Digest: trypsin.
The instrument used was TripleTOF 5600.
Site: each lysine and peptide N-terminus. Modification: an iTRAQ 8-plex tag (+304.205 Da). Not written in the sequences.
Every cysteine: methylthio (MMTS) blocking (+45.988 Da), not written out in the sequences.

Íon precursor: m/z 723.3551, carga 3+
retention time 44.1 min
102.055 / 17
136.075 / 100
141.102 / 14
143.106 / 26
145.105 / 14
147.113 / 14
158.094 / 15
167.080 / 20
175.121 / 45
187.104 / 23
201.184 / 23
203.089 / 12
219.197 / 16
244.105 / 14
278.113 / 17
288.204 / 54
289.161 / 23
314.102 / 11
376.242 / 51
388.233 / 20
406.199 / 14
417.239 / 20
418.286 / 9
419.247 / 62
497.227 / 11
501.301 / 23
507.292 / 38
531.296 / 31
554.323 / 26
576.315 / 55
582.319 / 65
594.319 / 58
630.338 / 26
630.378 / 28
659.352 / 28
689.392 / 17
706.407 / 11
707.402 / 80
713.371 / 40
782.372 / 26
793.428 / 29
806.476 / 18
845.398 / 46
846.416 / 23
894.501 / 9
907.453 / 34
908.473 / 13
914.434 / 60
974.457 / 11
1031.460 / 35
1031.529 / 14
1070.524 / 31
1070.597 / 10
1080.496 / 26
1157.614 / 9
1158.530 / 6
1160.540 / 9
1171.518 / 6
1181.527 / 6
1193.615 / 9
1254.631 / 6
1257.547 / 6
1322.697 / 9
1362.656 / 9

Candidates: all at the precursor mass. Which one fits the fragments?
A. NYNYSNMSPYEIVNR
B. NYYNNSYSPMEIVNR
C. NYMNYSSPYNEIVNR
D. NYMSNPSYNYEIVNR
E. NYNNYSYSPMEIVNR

D

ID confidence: 0.90
Assigned peaks: 102.06 = imm. E, 136.08 = imm. Y, 158.09 = y1-NH3, 175.12 = y1, 289.16 = y2, 388.23 = y3, 406.20 = internal-YEI, 554.32 = a2, 582.32 = b2, 713.37 = b3, 782.37 = b4-H2O, 793.43 = y6, 907.45 = y7, 914.43 = b5, 1070.52 = y8, 1080.50 = b7-H2O, 1254.63 = y10
Probably co-isolated: AMSLVSNEGEGEQNEIR (3+), giving 288.20 = y2, 507.29 = b2, 659.35 = y5, 806.48 = b5, 974.46 = y8, 1193.62 = b9